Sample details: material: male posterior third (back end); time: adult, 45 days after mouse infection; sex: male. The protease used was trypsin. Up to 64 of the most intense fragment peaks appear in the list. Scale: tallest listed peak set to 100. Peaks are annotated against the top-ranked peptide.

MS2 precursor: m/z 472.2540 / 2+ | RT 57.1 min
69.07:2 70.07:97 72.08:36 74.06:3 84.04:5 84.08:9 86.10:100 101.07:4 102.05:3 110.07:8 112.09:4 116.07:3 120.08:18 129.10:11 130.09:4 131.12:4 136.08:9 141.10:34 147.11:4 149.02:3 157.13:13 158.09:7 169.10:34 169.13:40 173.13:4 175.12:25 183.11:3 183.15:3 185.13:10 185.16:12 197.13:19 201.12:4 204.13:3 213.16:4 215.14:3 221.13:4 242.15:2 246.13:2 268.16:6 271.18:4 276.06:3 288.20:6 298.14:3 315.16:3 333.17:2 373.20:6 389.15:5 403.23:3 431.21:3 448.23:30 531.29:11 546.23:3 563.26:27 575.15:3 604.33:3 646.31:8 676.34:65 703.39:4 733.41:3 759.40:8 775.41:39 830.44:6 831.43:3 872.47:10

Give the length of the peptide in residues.
Number of residues: 8.

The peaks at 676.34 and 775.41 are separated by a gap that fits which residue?
It works out to 99.07, which fits valine (V) (residue mass 99.07).

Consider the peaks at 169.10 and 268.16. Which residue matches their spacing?
The observed gap, 99.06, agrees with the residue mass of valine (V), 99.07.

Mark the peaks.
70.07 imm. P
72.08 imm. V
86.10 imm. L/I
112.09 imm. R-NH3
141.10 a2
158.09 y1-NH3
169.10 b2
169.13 int PV-CO
175.12 y1
185.16 int VI-CO
197.13 int PV
213.16 int VI
268.16 b3
271.18 y2-NH3
276.06 int DC(cam)
288.20 y2
389.15 int IDC(cam)
431.21 y3-NH3
448.23 y3
546.23 y4-NH3
563.26 y4
676.34 y5
775.41 y6
872.47 y7

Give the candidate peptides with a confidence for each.
APVIDC(cam)LR - 0.99

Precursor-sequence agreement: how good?
The calculated value is m/z 472.2551, and the resulting error is -2.4 ppm.

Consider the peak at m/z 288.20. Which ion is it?
The peak at m/z 288.20 is the ion y2, which here means the last 2 residues (LR), charge 1+.

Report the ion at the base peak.
m/z 86.10 is due to imm. L/I, that is, the immonium ion of leucine or isoleucine.